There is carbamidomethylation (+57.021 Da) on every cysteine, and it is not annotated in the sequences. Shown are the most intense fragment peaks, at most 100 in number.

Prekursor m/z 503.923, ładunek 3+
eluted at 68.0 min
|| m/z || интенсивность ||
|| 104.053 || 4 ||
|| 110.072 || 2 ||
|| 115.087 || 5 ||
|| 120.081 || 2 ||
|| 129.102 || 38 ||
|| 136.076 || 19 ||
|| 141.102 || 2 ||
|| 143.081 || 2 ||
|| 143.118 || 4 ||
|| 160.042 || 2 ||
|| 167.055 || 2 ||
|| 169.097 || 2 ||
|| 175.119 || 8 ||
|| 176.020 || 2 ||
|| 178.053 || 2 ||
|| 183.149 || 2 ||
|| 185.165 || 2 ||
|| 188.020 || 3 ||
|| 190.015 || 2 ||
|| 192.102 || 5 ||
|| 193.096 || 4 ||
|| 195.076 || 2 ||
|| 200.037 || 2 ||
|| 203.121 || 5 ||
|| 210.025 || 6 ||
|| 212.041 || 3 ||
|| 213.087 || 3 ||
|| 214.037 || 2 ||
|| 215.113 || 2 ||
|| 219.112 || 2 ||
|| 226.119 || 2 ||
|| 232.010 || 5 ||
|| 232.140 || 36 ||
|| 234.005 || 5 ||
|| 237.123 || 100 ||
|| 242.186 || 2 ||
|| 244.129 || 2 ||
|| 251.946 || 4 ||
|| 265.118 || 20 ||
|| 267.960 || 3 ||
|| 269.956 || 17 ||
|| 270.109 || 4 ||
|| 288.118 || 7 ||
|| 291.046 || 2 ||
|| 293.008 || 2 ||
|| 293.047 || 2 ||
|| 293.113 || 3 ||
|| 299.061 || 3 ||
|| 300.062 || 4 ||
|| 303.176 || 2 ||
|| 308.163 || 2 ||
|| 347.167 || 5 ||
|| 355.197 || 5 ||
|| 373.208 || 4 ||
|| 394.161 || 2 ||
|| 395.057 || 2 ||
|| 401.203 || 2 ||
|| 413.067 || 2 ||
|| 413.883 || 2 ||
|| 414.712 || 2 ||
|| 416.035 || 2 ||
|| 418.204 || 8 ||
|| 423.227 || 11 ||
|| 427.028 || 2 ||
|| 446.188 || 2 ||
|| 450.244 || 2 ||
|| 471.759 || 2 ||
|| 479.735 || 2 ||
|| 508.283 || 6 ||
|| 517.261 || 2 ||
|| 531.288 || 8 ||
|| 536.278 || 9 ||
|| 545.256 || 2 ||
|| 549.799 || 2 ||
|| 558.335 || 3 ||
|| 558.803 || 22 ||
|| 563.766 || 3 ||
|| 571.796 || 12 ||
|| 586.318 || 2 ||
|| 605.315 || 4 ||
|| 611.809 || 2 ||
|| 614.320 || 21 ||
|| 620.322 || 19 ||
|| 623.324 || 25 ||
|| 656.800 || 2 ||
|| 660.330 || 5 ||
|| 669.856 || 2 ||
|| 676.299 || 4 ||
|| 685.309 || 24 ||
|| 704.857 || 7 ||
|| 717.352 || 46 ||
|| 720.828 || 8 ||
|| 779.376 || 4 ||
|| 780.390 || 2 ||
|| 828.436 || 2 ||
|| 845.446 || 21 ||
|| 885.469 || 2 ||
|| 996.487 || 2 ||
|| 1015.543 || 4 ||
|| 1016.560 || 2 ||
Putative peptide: TYETGIKGELADGR [confident]
Chemical formula: C64H104N18O24
Explained intensity: 57%
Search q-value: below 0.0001
Protein: Fe(3+)-pyochelin receptor (fptA, P42512)
Location: 522-535
Taxon: Pseudomonas aeruginosa
Neutral mass: 1508.747 Da
Annotated peaks:
* 136.076 = imm. Y
* 175.119 = y1
* 215.113 = y2-NH3
* 232.140 = y2
* 237.123 = a2
* 242.186 = int IK
* 265.118 = b2
* 270.109 = int ETG-H2O
* 288.118 = int ETG
* 293.113 = int YE
* 347.167 = y3
* 394.161 = b3
* 401.203 = int ETGI
* 414.712 = y8-NH3²⁺
* 418.204 = y4
* 423.227 = y8²⁺
* 508.283 = y10²⁺
* 531.288 = y5
* 549.799 = y11-H2O²⁺
* 558.803 = y11²⁺
* 614.320 = y12-H2O²⁺
* 623.324 = y12²⁺
* 660.330 = y6
* 704.857 = y13²⁺
* 717.352 = y7
* 845.446 = y8
* 1015.543 = y10

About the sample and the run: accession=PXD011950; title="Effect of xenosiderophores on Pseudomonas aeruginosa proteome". The sample comes from Pseudomonas aeruginosa PAO1. Experimental condition: strain: PAO1; material: cell lysate; medium: iron-starvation medium. Proteolytic enzyme: trypsin. The instrument in this experiment was Q Exactive.